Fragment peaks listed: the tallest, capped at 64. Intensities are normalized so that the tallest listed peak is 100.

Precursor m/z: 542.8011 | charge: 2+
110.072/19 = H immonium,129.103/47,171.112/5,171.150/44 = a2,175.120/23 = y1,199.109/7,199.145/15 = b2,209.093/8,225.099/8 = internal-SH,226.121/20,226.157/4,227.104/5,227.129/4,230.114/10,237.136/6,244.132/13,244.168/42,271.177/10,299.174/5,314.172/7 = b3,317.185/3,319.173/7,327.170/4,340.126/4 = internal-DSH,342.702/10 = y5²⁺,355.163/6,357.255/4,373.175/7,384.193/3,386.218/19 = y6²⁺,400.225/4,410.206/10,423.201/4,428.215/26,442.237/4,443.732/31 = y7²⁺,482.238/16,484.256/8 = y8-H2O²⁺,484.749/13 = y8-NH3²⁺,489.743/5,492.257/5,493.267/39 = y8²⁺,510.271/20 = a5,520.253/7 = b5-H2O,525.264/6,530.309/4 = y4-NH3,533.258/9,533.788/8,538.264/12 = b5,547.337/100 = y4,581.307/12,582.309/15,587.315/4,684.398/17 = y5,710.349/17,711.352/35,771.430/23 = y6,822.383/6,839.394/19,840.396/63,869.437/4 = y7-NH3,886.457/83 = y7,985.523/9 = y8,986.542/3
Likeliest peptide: VVDSHPFKR
Reliability: high
Calculated mass: 1083.5825 Da
Precursor error: +4.7 ppm
Share of listed intensity explained: 51%
Cleavages seen: 6 of 8
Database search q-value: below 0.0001
Precursor neutral mass: 1083.588 Da
Order not fixed by the main ion series: P6-K8
Looks chimeric with: DKEEVYGSR (2+, m/z 541.76): b2 244.13, y3 319.17, b3 373.18, y4 482.24, y5 581.31, y6 710.35, y7 839.39

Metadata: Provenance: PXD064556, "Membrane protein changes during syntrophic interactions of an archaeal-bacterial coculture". The study covers Nitratidesulfovibrio vulgaris str. Hildenborough and Methanococcus maripaludis S2. The sample: material: whole cells; medium: CCMA medium, anaerobic, 37 °C; time: stationary phase. The peptides come from proteins digested with trypsin. Instrument used: Orbitrap Exploris 480. Fragmentation used: HCD.